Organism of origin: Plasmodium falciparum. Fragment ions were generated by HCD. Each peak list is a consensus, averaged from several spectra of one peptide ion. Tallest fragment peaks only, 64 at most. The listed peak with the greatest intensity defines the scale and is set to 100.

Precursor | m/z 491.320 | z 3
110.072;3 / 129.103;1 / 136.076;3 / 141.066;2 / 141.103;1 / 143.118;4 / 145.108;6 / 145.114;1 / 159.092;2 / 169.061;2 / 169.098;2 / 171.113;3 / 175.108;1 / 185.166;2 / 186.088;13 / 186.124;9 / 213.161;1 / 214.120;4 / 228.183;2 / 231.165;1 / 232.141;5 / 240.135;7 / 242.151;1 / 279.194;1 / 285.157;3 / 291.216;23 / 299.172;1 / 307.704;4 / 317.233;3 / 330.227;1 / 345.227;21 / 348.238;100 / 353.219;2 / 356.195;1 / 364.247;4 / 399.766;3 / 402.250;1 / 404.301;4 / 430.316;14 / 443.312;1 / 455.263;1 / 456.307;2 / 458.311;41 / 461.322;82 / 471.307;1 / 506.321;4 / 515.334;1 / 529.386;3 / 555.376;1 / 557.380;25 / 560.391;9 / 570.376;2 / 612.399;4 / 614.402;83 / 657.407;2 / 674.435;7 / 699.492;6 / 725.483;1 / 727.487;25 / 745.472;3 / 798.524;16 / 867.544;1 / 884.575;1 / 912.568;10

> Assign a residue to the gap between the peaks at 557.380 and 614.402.
The separation is 57.022, consistent with glycine (G) at residue mass 57.021.

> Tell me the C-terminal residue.
Lysine, i.e. K.

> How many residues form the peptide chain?
It contains 12 residues.

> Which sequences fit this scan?
[+144.1021]-SILVGIANVLGK[+144.1021]
Confidence: 99%

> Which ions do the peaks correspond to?
291.216 -> y1 +K[+144.1021], 348.238 -> y2 +G, 461.322 -> y3 +L, 231.165 -> y3^2+, 560.391 -> y4 +V, 674.435 -> y5 +N, 745.472 -> y6 +A, 232.141 -> b1 +[+144.1021]-S, 345.227 -> b2 +I, 458.311 -> b3 +L, 557.380 -> b4 +V, 614.402 -> b5 +G, 727.487 -> b6 +I, 798.524 -> b7 +A, 912.568 -> b8 +N, 330.227 -> y2-18, 443.312 -> y3-18, 657.407 -> y5-17, 612.399 -> y11-17^2+, 317.233 -> a2, 430.316 -> a3, 529.386 -> a4, 699.492 -> a6, 884.575 -> a8, 143.118 -> int GI-28, 171.113 -> int GI, 185.166 -> int LV-28, 186.088 -> int AN, 186.124 -> int NV-28, 213.161 -> int LV, 214.120 -> int NV, 242.151 -> int GIA, 285.157 -> int ANV, 299.172 -> int IAN, 356.195 -> int GIAN, 145.108 -> cleaved tag

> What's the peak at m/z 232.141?
The peak at m/z 232.141 is assigned to b1, which represents the first residue (S), charge 1+.

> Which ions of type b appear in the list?
b1, b2, b3, b4, b5, b6, b7 and b8.

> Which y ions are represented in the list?
y1, y2, y3, y4, y5 and y6.